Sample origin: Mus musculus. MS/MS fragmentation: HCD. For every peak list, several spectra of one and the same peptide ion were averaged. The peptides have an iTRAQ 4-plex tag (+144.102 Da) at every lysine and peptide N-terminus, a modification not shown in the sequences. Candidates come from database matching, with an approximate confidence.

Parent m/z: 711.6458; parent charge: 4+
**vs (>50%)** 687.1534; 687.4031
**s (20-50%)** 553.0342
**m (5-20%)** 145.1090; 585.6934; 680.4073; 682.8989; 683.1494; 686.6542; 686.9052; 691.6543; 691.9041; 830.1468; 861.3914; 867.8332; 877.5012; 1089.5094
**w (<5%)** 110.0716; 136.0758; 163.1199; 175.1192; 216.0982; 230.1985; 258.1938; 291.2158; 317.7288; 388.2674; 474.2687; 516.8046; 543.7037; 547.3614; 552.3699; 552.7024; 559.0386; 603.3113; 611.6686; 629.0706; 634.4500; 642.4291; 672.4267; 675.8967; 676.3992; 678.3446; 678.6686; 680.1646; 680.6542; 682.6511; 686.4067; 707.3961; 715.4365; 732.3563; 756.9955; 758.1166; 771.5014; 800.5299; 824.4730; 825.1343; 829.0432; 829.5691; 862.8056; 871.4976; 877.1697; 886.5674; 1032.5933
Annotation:
291.2158	y1 +K
634.4500	y3 +AK
317.7288	y3^2
585.6934	y11^3
862.8056	y18^3
258.1938	b1 +I
474.2687	b3 +SE
603.3113	b4 +E
732.3563	b5 +E
861.3914	b6 +E
1089.5094	b8 +LD
611.6686	b13^3
800.5299	y5-H3PO4
642.4291	y9-H3PO4^2
682.8989	y9-NH3^2
829.0432	y11-H3PO4^2
886.5674	y12-H3PO4^2
230.1985	a1
687.1534	precursor-H3PO4^4
707.3961	precursor-NH3^4
145.1090	cleaved tag
687.4031	precursor-H3PO4^4 iso1
First choice: ISEEEELDTKLTRIPS(+79.97)AKK
Probability: 75%
Close rivals: ISEEEELDTKLT(+79.97)RIPSAKK, probability 20%
The fragments leave the site open.
Source protein: Astrocytic phosphoprotein PEA-15 (Pea15, Q62048); Location: 89-107